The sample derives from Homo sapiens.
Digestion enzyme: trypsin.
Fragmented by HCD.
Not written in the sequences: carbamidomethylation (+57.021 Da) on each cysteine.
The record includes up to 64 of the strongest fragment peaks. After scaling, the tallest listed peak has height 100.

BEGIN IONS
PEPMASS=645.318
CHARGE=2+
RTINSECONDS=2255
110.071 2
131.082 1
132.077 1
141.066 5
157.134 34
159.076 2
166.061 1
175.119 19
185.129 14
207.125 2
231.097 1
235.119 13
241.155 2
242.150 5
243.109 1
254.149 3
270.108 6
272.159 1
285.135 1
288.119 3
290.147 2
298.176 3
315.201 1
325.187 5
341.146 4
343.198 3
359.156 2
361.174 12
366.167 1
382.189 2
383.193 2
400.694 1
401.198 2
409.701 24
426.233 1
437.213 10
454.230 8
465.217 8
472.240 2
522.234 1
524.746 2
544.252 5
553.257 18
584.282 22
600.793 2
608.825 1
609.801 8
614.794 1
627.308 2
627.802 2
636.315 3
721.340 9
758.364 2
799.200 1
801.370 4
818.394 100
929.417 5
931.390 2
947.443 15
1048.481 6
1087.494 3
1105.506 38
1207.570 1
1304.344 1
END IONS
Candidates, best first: {"ALGTEPHFFDR": "very high, 99%"}
Mods: none
Elemental formula: C59H84N16O17
Matched intensity: 92%
Source protein: Heparan sulfate glucosamine 3-O-sulfotransferase 2 (HS3ST2, Q9Y278)
Protein positions: 142-152
Measured neutral mass: 1288.621 Da
Stretches of unproven order: none
Ions assigned:
- 175.119: y1 +R
- 290.147: y2 +D
- 437.213: y3 +F
- 584.282: y4 +F
- 721.340: y5 +H
- 361.174: y5²⁺
- 818.394: y6 +P
- 409.701: y6²⁺
- 947.443: y7 +E
- 1048.481: y8 +T
- 524.746: y8²⁺
- 1105.506: y9 +G
- 553.257: y9²⁺
- 609.801: y10²⁺ +L
- 185.129: b2 +AL
- 242.150: b3 +G
- 343.198: b4 +T
- 472.240: b5 +E
- 801.370: y6-NH3
- 400.694: y6-H2O²⁺
- 465.217: y7-H2O²⁺
- 1087.494: y9-H2O
- 544.252: y9-H2O²⁺
- 600.793: y10-H2O²⁺
- 325.187: b4-H2O
- 454.230: b5-H2O
- 157.134: a2
- 315.201: a4
- 636.315: prec-H2O²⁺
- 131.082: int(GT-CO)
- 141.066: int(GT-H2O)
- 159.076: int(GT)
- 207.125: int(PH-CO)
- 231.097: int(TE)
- 235.119: int(PH)
- 254.149: int(LGT-H2O)
- 270.108: int(GTE-H2O)
- 272.159: int(LGT)
- 285.135: int(HF)
- 288.119: int(GTE)
- 382.189: int(PHF)
- 110.071: immonium H